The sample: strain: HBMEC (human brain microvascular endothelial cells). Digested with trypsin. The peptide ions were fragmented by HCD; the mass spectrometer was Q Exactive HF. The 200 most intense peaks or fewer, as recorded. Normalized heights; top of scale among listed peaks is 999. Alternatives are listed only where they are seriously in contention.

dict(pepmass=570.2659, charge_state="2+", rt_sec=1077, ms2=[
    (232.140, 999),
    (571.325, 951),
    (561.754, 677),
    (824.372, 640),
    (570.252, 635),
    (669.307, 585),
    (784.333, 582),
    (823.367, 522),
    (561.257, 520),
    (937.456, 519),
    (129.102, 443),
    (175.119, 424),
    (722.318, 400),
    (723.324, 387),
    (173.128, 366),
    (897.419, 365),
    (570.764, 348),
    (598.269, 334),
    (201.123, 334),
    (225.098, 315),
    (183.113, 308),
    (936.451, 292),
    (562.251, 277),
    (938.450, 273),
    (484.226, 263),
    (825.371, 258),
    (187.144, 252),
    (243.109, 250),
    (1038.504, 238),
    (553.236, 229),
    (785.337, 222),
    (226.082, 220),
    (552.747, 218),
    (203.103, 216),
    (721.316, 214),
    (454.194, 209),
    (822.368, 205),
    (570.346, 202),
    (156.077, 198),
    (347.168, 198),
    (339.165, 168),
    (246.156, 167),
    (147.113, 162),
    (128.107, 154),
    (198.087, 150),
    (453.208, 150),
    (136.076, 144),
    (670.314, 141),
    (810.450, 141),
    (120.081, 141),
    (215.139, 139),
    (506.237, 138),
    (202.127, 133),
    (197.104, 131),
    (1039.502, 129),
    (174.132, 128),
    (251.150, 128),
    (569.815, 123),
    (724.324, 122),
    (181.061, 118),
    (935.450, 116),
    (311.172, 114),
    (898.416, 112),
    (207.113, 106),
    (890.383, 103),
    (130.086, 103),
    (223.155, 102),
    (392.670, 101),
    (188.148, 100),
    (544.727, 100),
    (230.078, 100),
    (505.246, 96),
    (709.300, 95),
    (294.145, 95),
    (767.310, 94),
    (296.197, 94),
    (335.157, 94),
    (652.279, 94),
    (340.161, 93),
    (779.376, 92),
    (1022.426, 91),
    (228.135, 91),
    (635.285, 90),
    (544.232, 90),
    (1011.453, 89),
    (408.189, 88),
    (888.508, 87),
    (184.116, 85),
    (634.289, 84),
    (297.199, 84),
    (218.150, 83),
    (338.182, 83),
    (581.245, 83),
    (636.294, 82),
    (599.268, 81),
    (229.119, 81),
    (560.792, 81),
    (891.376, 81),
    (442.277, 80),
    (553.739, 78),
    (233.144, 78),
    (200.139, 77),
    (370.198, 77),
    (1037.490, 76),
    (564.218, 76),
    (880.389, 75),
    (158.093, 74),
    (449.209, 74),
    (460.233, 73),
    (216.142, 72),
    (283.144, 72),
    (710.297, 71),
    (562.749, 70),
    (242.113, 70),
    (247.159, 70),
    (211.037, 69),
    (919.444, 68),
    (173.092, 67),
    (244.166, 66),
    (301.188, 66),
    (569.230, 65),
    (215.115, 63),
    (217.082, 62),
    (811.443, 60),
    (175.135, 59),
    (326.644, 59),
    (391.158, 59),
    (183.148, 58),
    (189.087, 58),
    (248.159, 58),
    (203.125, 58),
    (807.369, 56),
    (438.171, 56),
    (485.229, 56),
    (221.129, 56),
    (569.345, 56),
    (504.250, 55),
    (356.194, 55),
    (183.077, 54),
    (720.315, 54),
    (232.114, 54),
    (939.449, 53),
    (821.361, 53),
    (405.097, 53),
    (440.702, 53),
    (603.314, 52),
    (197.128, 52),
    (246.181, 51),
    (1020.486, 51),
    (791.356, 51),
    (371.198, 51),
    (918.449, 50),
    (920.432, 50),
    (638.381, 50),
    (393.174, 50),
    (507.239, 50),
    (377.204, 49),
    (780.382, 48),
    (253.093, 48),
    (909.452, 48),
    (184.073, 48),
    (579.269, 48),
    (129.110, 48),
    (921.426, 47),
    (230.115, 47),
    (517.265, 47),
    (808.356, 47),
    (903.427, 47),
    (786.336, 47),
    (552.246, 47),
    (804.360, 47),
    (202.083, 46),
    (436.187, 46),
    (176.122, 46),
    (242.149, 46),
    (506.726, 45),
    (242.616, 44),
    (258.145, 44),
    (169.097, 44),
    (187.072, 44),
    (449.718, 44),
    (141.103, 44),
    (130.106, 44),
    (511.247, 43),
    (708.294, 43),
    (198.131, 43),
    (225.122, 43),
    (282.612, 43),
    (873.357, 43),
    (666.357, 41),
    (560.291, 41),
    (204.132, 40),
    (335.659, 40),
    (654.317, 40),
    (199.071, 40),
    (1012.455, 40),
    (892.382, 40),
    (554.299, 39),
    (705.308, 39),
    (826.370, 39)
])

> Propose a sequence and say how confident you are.
- QNLDANHDGR | confident, 99%

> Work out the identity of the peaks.
158.09 (y1-NH3); 175.12 (y1); 176.12 (y1 M+1); 187.07 (internal-DA); 200.14 (internal-NL-CO); 201.12 (internal-LD-CO); 215.12 (a2); 225.10 (b2-H2O); 226.08 (b2-NH3); 228.14 (internal-NL); 229.12 (internal-LD); 232.14 (y2); 233.14 (y2 M+1); 243.11 (b2); 253.09 (internal-HD); 326.64 (y6-NH3²⁺); 335.16 (y6²⁺); 335.66 (y6²⁺ M+1); 338.18 (b3-H2O); 339.17 (b3-NH3); 347.17 (y3); 356.19 (b3); 392.67 (y7²⁺); 393.17 (y7²⁺ M+1); 438.17 (internal-DANH); 440.70 (y8-NH3²⁺); 449.21 (y8²⁺); 453.21 (b4-H2O); 454.19 (b4-NH3); 484.23 (y4); 485.23 (y4 M+1); 506.24 (y9²⁺); 561.26 (precursor-H2O²⁺); 561.75 (precursor-NH3²⁺); 562.25 (precursor-NH3²⁺ M+1); 562.75 (precursor-NH3²⁺ M+2); 581.25 (y5-NH3); 598.27 (y5); 599.27 (y5 M+1); 652.28 (y6-NH3); 669.31 (y6); 670.31 (y6 M+1); 767.31 (y7-NH3); 784.33 (y7); 785.34 (y7 M+1); 786.34 (y7 M+2); 880.39 (y8-NH3); 890.38 (b8-H2O); 897.42 (y8); 898.42 (y8 M+1); 1011.45 (y9); 1012.46 (y9 M+1)

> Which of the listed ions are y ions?
y1, y2, y3, y4, y5, y6, y7, y8 and y9.

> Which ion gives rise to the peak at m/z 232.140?
m/z 232.140 is due to y2, that is, the last 2 residues (GR), charge 1+.

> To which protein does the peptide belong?
Protein S100-A16 (S100A16, Q96FQ6), residues 64 to 73.

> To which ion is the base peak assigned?
m/z 232.140 corresponds to y2, i.e. the last 2 residues (GR), charge 1+.